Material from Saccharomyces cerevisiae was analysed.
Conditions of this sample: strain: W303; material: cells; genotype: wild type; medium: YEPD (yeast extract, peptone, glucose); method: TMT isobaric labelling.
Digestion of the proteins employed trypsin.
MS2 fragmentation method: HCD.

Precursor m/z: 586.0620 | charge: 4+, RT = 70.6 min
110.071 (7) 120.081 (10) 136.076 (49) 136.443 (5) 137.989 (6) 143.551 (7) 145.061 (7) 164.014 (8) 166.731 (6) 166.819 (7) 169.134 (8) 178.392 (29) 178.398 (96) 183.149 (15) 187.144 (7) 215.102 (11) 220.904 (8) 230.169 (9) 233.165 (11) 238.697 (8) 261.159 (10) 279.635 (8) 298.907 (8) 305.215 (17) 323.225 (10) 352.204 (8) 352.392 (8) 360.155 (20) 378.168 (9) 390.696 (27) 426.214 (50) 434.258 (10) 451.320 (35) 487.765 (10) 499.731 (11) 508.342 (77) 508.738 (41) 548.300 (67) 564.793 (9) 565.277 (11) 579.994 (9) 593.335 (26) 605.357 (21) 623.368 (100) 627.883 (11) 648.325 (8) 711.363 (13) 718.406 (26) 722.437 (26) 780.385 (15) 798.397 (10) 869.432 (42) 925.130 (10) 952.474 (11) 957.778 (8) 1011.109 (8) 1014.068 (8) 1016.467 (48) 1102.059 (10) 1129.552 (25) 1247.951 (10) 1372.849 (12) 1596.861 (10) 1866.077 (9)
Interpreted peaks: 120.081: imm(F); 136.076: imm(Y); 215.102: internal-VD; 233.165: internal-IF-CO; 261.159: internal-IF; 305.215: tag ion; 360.155: internal-FET-H2O; 378.168: internal-FET; 434.258: b1+; 451.320: y1+; 508.342: y2+; 548.300: b2+; 605.357: y3-H2O+; 623.368: y3+; 711.363: b3+; 722.437: y4+; 780.385: b4-H2O+; 798.397: b4+; 869.432: b5+; 952.474: b6-CH4SO+; 1016.467: b6+; 1129.552: b7+
Matches:
#1 (+304.21)-ENYSAM(+15.99)IFETIVDGK(+304.21) (high, 99%)
Modifications: a TMTpro tag on the N-terminus, oxidation on M6 and a TMTpro tag on K15
Calculated mass: 2340.2168 Da
Precursor mass error: +0.9 ppm
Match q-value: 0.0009
From protein: Fatty acid synthase subunit beta (FAS1, P07149)
Location: 1731-1745